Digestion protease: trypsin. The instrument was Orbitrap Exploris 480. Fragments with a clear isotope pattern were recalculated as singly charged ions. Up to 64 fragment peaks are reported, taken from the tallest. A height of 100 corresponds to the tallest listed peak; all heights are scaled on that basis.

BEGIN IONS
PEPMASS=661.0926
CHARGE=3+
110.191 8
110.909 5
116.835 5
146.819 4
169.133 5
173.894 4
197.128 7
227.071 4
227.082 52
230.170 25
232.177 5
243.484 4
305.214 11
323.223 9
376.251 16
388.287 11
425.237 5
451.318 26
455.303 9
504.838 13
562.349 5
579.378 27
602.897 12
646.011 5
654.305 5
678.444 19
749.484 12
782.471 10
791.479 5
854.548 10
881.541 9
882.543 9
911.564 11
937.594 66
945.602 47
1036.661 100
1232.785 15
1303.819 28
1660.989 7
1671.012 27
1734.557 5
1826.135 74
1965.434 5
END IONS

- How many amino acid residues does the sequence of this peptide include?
  Length: 10 residues.

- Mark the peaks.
  y1 = 451.318 | y2 = 579.378 | y3 = 678.444 | y4 = 749.484 | y6 = 945.602 | b1 = 376.251 | b3 = 937.594 | b4 = 1036.661 | b6 = 1232.785 | b7 = 1303.819 | y2-NH3 = 562.349 | VP-CO internal = 169.133 | VP internal = 197.128 | EVPV internal = 425.237 | tag ion = 305.214

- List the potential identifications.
  [+304.2071]-AK[+304.2071]EVPVAVQK[+304.2071]
Chance of being right: 99%

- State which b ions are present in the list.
  b1, b3, b4, b6 and b7.

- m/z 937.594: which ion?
  Ion: b3. m/z: 937.594. Corresponds to the first 3 residues (AKE), charge 1+.

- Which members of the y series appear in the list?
  y1, y2, y3, y4 and y6.

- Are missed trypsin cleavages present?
  The number of missed sites is 1: after K2.